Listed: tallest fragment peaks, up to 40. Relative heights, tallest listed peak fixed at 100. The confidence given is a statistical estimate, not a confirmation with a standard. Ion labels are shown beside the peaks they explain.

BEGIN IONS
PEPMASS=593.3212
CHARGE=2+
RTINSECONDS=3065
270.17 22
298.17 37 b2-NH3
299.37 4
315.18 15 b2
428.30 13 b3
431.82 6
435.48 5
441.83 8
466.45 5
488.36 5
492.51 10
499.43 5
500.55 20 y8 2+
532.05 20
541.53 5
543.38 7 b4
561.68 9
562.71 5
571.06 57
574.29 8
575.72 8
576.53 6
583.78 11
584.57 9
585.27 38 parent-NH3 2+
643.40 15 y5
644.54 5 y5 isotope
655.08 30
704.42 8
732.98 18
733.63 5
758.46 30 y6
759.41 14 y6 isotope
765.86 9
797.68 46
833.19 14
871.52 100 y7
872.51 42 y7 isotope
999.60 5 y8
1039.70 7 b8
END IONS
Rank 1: WKLDYYGIK (confidence 99%)
Chemical formula: C59H84N12O14
Monoisotopic mass: 1184.6230 Da
Precursor error: +4.1 ppm
Bonds covered: 5 of 8
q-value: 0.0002
Order not fixed by the main ion series: Y5-I8

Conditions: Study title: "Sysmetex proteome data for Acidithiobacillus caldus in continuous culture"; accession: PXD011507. This one is from Acidithiobacillus caldus. Sample conditions: strain: DSM 8584; genome: GCF_000175575.2; setting: axenic continuous culture, 38 °C; medium: Mackintosh basal salt medium with 5 mM potassium tetrathionate, pH 2.0. The proteins were cleaved with trypsin. Peptides were fragmented with CID and the spectra were recorded on LTQ Orbitrap Elite. Fragment m/z values are accurate only to about 0.5.